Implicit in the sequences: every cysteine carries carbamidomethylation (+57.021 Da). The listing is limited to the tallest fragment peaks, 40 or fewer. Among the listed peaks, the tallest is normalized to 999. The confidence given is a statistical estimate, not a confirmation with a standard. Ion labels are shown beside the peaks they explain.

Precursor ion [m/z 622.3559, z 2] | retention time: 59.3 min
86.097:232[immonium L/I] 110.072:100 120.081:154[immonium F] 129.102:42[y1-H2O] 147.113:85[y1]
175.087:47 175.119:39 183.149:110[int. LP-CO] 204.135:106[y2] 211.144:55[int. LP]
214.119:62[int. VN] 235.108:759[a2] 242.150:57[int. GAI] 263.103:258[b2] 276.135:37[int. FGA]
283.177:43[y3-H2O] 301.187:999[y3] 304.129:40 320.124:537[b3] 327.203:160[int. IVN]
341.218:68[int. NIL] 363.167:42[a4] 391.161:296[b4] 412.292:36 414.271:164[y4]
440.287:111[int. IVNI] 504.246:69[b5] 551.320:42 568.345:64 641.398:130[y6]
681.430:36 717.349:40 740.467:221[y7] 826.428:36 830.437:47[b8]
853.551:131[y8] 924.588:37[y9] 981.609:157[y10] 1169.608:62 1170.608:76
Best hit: DFGAIVNILPGK - 0.99
Modifications: none
Chemical formula: C58H94N14O16
Monoisotopic mass: 1242.6972 Da
Explained intensity: 89%
Protein match: Polyribonucleotide nucleotidyltransferase (pnp, Q0KCT4)
Precursor neutral mass: 1242.697 Da
Specificity: one end was not made by the enzyme
Order not shown by the fragments: D1-F2, N7-I8

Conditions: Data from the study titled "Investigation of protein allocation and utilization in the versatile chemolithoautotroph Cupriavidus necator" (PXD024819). Origin (species): Cupriavidus necator H16. Sample details: strain: H16 (DSM 428); genome: GCA_000009285.2; material: whole cells; setting: chemostat steady state; medium: minimal medium, ammonium limitation (fructose carbon source); dilution rate: 0.25 per hour. Protease: trypsin. The spectra come from Q Exactive HF, and fragmentation was by HCD.